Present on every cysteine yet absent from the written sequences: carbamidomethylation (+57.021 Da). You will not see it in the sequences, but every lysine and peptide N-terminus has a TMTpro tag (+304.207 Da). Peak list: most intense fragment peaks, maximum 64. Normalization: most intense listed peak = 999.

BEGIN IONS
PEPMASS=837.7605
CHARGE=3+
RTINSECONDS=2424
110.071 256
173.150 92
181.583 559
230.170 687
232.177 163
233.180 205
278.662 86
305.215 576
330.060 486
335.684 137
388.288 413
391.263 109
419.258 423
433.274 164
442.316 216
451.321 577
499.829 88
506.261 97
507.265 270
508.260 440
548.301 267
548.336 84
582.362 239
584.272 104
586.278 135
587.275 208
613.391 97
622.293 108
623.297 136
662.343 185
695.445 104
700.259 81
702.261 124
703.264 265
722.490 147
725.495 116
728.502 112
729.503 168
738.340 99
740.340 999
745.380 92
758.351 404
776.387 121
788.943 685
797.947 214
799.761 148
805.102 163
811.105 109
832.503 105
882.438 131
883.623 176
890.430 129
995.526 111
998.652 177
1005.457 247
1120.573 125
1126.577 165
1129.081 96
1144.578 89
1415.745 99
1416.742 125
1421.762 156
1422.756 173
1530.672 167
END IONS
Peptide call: NENNNDS[+79.9663]NNIDKK
Confidence in the match: 0.99
Elemental formula: C82[13C]21H171N24[15N]6O39P
Calculated mass: 2510.2584 Da
Precursor error: +0.5 ppm
Bond coverage: 10 of 12
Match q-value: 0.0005
Organism: Plasmodium falciparum
Precursor neutral mass: 2510.260 Da
Residues whose order the peaks leave open: S7-N8, N9-I10
Annotation:
ion	m/z
whole tag	305.215
a1	391.263
b1	419.258
y2^2+	442.316
y1	451.321
y3^2+	499.829
b2	548.301
y5^2+	613.391
b3	662.343
b4	776.387
precursor-H3PO4^3+	805.102
y2	883.623
b5	890.430
y3	998.652
b6	1005.457
b11-H3PO4	1530.672

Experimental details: The specimen is from Plasmodium falciparum 3D7. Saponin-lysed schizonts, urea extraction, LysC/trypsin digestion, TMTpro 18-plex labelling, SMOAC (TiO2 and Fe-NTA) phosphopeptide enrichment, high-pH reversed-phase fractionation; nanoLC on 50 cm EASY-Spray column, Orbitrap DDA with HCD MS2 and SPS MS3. Digestion was done with trypsin. Acquired on Orbitrap Eclipse with HCD.